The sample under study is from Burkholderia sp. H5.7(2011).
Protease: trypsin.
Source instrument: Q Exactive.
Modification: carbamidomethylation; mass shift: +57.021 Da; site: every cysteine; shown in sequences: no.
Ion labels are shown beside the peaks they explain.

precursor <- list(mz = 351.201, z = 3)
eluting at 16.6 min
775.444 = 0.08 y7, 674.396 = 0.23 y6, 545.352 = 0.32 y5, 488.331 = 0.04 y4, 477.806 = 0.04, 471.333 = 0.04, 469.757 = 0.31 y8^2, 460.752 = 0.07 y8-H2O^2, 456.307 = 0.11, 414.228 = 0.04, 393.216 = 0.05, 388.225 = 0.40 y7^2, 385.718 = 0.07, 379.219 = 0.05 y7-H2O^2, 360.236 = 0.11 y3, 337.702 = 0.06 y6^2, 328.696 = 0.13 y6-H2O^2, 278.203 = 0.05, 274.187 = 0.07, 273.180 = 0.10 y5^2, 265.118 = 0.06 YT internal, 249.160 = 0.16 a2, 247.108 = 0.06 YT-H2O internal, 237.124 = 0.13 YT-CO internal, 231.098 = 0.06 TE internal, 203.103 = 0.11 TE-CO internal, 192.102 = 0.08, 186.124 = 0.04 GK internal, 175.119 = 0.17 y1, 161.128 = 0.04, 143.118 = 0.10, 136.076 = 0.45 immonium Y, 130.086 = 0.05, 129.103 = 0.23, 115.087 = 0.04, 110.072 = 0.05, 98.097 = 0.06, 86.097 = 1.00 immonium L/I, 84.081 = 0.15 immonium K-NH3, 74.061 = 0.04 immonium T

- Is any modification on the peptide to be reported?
  No, there is none to report.

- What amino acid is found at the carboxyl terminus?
  The residue is arginine (R).

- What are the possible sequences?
  - IYTEGKGKR [near certain, 99%]

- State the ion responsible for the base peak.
  What appears at m/z 86.097 is immonium L/I, namely the immonium ion of leucine or isoleucine.